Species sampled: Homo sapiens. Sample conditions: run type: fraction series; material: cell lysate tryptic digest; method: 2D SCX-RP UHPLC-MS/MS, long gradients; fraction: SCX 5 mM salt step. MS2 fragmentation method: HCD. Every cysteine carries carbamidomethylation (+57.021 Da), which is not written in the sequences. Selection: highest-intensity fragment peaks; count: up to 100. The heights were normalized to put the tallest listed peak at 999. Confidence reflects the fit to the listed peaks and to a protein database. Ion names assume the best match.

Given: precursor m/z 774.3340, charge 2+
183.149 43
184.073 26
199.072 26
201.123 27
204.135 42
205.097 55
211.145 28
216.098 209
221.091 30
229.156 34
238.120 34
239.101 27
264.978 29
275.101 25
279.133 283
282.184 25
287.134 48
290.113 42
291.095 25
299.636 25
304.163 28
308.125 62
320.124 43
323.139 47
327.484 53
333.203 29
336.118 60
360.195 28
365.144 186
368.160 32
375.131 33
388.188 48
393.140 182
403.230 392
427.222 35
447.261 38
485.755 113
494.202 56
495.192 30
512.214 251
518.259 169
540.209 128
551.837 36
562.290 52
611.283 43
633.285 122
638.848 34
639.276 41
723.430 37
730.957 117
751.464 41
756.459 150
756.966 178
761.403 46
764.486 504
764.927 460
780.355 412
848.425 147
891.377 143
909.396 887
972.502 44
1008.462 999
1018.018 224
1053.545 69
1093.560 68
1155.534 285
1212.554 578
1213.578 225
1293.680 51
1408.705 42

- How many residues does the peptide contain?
  Its length is 13 residues.

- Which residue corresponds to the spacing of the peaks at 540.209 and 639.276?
  The step is 99.067; valine (V) has residue mass 99.068 and matches it.

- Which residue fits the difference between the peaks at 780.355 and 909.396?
  A difference of 129.041 is observed; it matches glutamate (E), residue mass 129.043.

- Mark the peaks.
  internal GF at 205.097, internal GY at 221.091, internal GFV at 304.163, a3 at 308.125, b3 at 336.118, a4 at 365.144, internal YGF at 368.160, b4-H2O at 375.131, b4 at 393.140, y3 at 403.230, a5 at 512.214, y4 at 518.259, b5 at 540.209, a6 at 611.283, y5 at 633.285, b6 at 639.276, y6 at 780.355, y7-H2O at 891.377, y7 at 909.396, y8 at 1008.462, y9 at 1155.534, y10 at 1212.554

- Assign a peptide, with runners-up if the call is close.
  N[Deamidated]GYGFVEFDDLRD
Confidence in the match: very strong, 99%

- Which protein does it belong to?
  Serine/arginine-rich splicing factor 4 (SRSF4, Q08170), residues 35 to 47.